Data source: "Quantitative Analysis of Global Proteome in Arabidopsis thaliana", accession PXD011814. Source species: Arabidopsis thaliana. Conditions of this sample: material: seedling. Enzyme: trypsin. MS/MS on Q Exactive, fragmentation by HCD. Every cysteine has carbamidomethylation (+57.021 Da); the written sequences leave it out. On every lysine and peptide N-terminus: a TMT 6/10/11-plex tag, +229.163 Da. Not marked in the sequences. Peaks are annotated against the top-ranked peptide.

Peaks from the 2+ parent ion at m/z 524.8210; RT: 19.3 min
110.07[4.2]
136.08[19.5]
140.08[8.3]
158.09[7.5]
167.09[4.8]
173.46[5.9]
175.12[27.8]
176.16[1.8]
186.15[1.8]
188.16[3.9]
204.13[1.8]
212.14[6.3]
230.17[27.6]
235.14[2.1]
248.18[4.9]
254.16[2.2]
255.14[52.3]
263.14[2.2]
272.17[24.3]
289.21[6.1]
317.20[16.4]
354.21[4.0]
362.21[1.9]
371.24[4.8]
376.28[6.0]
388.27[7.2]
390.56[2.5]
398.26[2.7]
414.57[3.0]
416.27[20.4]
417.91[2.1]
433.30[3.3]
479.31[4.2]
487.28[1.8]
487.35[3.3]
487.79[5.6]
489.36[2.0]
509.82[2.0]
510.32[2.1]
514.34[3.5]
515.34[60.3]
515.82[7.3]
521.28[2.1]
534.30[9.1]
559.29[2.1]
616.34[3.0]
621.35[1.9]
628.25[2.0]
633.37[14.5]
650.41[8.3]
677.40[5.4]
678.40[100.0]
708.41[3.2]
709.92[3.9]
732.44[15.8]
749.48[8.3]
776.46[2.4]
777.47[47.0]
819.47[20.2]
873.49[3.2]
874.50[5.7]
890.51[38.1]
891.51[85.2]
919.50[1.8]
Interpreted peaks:
y1	175.12
y2	272.17
y3	371.24
y4	534.30
y5	633.37
y6	732.44
b1	317.20
b2	416.27
b3	515.34
b4	678.40
b5	777.47
y1-17	158.09
y2-18	254.16
y2-17	255.14
y3-17	354.21
y5-17	616.34
b2-18	398.26
a1	289.21
a2	388.27
a3	487.35
a4	650.41
a5	749.48
parent-18(2+)	515.82
int(VY-28)	235.14
int(VY)	263.14
int(VVY)	362.21
imm. Y	136.08
cleaved tag	230.17
Sequence: SVVYVPR (confidence 99%)
Modified residues: only the fixed ones
Elemental formula: C46[13C]4H82N11[15N]O12
Theoretical neutral mass: 1047.6280 Da
Precursor mass error: -0.5 ppm
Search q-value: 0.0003
Measured neutral mass: 1047.627 Da
Stretches of unproven order: none